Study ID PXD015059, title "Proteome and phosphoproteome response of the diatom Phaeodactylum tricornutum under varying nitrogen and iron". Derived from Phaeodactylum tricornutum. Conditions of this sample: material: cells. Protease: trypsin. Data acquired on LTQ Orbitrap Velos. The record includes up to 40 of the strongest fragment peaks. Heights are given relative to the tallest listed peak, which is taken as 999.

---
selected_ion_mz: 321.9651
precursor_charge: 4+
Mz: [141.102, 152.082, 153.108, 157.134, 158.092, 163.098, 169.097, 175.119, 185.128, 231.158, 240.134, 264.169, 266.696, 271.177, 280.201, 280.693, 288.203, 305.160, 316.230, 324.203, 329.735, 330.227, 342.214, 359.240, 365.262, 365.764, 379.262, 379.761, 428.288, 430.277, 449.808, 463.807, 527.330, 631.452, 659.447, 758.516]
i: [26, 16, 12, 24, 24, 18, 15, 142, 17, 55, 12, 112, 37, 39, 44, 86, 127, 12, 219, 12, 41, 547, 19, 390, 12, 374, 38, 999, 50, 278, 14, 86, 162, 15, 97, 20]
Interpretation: [+304.2054]-RVVVPAALR 99%
Modifications: an iTRAQ 8-plex tag on the N-terminus
Cleavages seen: 8 of 8
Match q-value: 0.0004
Protein: Uncharacterized protein (PHATRDRAFT_25375, B7FSS8)
Location: 117-125
Organism: Phaeodactylum tricornutum
Neutral mass: 1283.831 Da
Stretches of unproven order: none
Interpreted peaks:
- 141.10: int PA-CO
- 157.13: int AL-CO
- 158.09: y(1)-NH3
- 169.10: int PA
- 175.12: y(1)
- 185.13: int AL
- 231.16: b(1)²⁺
- 240.13: int PAA
- 264.17: y(5)²⁺
- 271.18: y(2)-NH3
- 280.69: b(2)²⁺
- 288.20: y(2)
- 330.23: b(3)²⁺
- 342.21: y(3)-NH3
- 359.24: y(3)
- 379.76: b(4)²⁺
- 428.29: b(5)²⁺
- 430.28: y(4)
- 463.81: b(6)²⁺
- 527.33: y(5)
- 631.45: a(3)
- 659.45: b(3)
- 758.52: b(4)